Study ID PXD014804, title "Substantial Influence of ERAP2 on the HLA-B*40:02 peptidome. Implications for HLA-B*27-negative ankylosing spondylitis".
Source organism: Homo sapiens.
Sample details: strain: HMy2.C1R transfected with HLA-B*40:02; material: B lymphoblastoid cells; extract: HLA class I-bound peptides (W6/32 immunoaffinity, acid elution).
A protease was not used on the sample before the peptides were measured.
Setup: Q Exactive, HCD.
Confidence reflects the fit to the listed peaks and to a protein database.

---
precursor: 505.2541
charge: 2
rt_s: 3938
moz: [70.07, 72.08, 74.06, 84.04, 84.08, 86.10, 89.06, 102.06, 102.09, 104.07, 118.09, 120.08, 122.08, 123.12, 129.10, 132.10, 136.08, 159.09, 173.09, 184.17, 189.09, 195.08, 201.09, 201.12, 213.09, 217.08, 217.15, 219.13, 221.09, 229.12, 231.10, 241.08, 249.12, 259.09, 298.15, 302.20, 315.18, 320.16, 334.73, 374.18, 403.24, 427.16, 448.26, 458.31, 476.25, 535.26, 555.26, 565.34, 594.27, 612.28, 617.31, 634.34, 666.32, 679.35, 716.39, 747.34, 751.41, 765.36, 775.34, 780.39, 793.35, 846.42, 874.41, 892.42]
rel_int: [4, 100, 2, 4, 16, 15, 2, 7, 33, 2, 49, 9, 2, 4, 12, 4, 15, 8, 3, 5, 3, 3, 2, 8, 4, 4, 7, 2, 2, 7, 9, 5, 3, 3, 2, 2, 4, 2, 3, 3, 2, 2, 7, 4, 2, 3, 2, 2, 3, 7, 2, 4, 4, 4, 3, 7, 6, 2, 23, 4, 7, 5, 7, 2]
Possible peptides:
1. EEWKGYVV | 99%
Modifications: none
Elemental formula: C48H68N10O14
Monoisotopic mass: 1008.4916 Da
Precursor mass error: +2.0 ppm
Intensity explained: 61%
Source protein: Small ribosomal subunit protein eS6 (RPS6, P62753)
Position in protein: 43-50
Observed mass: 1008.494 Da
Peaks accounted for: 72.08 [immonium V], 84.04 [immonium E-H2O], 84.08 [immonium K-NH3], 102.06 [a_1], 118.09 [y_1], 136.08 [immonium Y], 159.09 [immonium W], 217.15 [y_2], 221.09 [internal GY], 231.10 [a_2], 241.08 [b_2-H2O], 259.09 [b_2], 315.18 [internal WK], 320.16 [internal GYV], 427.16 [b_3-H2O], 448.26 [internal KGYV], 535.26 [internal WKGY], 555.26 [b_4-H2O], 565.34 [y_5], 612.28 [b_5-H2O], 751.41 [y_6], 775.34 [b_6-H2O], 793.35 [b_6], 874.41 [b_7-H2O], 892.42 [b_7]